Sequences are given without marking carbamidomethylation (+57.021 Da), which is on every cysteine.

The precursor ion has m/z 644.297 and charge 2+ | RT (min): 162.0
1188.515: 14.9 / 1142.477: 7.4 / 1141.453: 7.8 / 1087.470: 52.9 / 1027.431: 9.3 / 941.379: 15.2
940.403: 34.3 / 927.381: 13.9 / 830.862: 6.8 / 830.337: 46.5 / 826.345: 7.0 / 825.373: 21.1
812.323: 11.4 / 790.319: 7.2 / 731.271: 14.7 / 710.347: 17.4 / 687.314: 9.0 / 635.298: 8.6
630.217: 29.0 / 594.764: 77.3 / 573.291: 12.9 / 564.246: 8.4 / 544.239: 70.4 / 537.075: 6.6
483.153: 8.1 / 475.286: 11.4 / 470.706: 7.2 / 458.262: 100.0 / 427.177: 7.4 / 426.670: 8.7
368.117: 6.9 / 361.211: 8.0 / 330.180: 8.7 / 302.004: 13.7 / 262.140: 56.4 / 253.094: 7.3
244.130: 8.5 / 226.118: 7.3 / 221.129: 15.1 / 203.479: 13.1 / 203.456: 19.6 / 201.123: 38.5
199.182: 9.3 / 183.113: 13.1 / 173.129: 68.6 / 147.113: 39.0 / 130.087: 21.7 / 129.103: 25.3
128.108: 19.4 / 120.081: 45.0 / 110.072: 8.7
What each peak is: 458.262 (y4), 594.764 (y10++), 544.239 (y9++), 173.129 (a2), 262.140 (y2), 1087.470 (y9), 830.337 (b7), 120.081 (imm. F), 147.113 (y1), 201.123 (b2), 940.403 (y8), 129.103 (y1-H2O), 130.087 (y1-NH3), 825.373 (y7), 710.347 (y6), 1188.515 (y10), 927.381 (b8), 183.113 (b2-H2O), 573.291 (y5), 812.323 (b7-H2O), 110.072 (imm. H), 330.180 (b3-H2O), 635.298 (p-H2O++), 244.130 (y2-H2O), 361.211 (y3), 253.094 (int(DH)), 470.706 (y8++)
Suggested sequence: VTFDDHDPVDK (0.99)
Mods: none
Theoretical neutral mass: 1286.5779 Da
Share of listed intensity explained: 76%
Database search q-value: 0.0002
Measured neutral mass: 1286.579 Da
Termini: one end was not made by the enzyme
Order taken from the database: none

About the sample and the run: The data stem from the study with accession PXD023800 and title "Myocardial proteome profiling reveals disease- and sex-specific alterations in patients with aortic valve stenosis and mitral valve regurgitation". Sample source (organism): Homo sapiens. SDS lysis, bead homogenisation, SP3 clean-up, trypsin/LysC digestion, StageTips; pooled peptide reference; nanoLC C18 200-min gradient; Q Exactive HF-X Top20 DDA (reference) or Orbitrap Fusion (individual samples); label-free. Proteolysis was carried out with trypsin. Ions fragmented via HCD.